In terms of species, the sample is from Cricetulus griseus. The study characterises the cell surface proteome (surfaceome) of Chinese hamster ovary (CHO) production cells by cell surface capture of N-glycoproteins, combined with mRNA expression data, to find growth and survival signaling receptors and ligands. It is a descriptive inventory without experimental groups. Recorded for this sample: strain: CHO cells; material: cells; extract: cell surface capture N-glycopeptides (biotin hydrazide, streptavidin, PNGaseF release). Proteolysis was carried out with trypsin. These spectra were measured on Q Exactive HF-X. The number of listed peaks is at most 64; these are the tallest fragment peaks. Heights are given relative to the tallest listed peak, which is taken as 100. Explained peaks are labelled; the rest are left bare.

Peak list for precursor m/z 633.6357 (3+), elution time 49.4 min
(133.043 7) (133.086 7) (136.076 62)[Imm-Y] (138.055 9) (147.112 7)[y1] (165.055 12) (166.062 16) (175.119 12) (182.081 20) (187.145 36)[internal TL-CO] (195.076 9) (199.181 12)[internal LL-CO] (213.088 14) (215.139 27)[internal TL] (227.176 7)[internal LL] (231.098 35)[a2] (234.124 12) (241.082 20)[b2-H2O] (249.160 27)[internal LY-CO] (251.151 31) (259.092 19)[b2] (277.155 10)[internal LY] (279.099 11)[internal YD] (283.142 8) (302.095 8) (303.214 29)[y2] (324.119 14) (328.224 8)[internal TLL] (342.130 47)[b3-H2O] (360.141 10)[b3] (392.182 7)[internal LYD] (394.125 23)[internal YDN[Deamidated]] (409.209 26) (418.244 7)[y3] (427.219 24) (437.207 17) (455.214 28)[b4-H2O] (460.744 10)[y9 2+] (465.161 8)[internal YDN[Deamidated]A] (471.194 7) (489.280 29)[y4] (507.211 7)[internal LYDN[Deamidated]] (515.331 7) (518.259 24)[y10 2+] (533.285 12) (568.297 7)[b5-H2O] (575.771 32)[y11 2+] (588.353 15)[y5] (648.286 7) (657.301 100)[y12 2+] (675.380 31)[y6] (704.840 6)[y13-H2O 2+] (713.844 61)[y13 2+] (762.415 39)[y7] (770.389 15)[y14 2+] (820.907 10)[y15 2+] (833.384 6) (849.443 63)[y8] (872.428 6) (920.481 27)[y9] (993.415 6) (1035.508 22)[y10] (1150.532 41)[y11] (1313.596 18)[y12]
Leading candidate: EETLLYDN[Deamidated]ASSSVADRK
Conf.: near certain, 99%
Mods: deamidation on N8
Elemental formula: C79H127N21O33
Calculated mass: 1897.8905 Da
Precursor mass error: -2.8 ppm
Measured neutral mass: 1897.885 Da
Residues the ladder does not order: none